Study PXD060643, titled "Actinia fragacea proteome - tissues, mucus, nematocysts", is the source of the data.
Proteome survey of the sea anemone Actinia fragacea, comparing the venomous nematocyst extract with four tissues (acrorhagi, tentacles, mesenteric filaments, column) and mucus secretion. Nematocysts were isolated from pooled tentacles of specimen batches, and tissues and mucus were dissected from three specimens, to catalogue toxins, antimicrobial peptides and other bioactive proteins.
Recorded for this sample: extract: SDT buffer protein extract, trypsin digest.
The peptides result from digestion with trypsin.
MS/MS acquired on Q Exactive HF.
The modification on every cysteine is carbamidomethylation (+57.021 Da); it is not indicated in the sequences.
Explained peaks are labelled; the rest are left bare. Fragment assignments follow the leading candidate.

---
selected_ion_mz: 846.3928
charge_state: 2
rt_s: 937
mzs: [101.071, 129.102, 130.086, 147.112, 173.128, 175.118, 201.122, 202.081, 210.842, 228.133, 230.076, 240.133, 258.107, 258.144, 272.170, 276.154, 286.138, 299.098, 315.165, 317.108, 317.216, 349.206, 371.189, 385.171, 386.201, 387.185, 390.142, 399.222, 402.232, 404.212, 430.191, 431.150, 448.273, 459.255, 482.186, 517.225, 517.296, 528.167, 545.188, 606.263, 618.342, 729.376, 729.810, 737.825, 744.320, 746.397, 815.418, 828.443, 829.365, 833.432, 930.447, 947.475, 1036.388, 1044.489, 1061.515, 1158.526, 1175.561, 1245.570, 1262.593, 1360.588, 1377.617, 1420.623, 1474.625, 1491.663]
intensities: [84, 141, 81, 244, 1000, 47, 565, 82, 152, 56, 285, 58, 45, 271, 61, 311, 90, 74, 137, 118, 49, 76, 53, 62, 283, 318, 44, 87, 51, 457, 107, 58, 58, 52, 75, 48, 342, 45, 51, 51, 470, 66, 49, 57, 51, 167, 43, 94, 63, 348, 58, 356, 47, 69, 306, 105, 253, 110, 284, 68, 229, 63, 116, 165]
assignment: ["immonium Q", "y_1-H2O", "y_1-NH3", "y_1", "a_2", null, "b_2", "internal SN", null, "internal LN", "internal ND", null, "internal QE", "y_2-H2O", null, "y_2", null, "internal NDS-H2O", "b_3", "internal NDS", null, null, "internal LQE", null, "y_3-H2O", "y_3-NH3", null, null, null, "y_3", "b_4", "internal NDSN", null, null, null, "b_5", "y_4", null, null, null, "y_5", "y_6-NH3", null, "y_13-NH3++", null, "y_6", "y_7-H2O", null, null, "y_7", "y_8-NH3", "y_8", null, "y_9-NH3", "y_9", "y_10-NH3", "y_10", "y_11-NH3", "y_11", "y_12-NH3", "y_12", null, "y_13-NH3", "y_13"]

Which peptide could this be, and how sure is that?
SLNDSNNNSQTLQEK (99%)

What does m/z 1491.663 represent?
Assignment for m/z 1491.663: y_13, i.e. the last 13 residues (NDSNNNSQTLQEK), charge 1+.

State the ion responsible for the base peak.
m/z 173.128 represents a_2, namely the first 2 residues (SL), charge 1+, minus CO.

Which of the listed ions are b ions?
b2, b3, b4 and b5.

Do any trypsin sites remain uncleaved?
Count: 0.